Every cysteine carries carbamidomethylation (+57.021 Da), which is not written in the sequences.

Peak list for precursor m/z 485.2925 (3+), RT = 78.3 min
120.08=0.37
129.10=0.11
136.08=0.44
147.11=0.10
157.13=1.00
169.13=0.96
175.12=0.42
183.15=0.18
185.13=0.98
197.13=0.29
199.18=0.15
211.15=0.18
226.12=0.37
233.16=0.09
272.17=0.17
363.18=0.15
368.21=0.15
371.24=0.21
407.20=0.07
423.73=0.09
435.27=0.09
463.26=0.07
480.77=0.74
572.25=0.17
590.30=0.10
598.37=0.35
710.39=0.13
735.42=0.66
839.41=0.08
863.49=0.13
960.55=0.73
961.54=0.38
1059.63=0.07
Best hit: ALLPVPQHLNPVR, probability 99%
PTMs: none; Chemical formula: C67H112N20O16; Theoretical neutral mass: 1452.8565 Da; Cleavages seen: 8 of 12; From protein: 2-hydroxyacyl-CoA lyase 2 (Ilvbl, A6K931); Protein positions: 477-489; Organism: Rattus norvegicus; Observed mass: 1452.856 Da
Identified fragments: a2 (157.13); internal PV-CO (169.13); y1 (175.12); internal LP-CO (183.15); b2 (185.13); internal PV (197.13); internal LP (211.15); internal PQ (226.12); internal PQH (363.18); y6++ (368.21); y3 (371.24); y7-NH3++ (423.73); y8++ (480.77); y5 (598.37); y6 (735.42); y7 (863.49); y8 (960.55); y9 (1059.63)

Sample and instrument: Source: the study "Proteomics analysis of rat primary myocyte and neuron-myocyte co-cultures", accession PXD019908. The sample comes from Rattus norvegicus. Cleavage enzyme: trypsin. Spectra from Q Exactive.